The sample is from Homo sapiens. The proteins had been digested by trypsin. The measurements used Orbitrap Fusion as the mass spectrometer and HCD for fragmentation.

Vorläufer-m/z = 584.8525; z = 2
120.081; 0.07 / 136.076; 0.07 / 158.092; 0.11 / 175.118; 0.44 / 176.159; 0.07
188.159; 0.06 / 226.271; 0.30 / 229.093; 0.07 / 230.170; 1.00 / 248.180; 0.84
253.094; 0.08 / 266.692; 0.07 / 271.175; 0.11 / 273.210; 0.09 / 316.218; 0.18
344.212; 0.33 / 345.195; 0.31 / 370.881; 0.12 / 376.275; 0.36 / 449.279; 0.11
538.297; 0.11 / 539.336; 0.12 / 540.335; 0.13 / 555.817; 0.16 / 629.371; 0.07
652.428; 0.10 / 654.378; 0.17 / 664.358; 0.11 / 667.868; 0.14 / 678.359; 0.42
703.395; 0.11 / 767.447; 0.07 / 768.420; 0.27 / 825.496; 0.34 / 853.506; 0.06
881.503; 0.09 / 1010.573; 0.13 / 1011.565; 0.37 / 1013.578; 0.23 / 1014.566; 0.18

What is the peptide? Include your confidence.
(tmt)-NPVNNLIR [99%]

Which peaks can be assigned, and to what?
175.118 = y1 | 629.371 = y5 | 825.496 = y7 | 344.212 = b1 | 540.335 = b3 | 654.378 = b4 | 768.420 = b5 | 881.503 = b6 | 158.092 = y1-NH3 | 271.175 = y2-NH3 | 316.218 = a1 | 853.506 = a6 | 538.297 = internal PVNNL | 230.170 = whole tag

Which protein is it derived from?
Nectin-3 (NECTIN3, Q9NQS3), residues 476 to 483.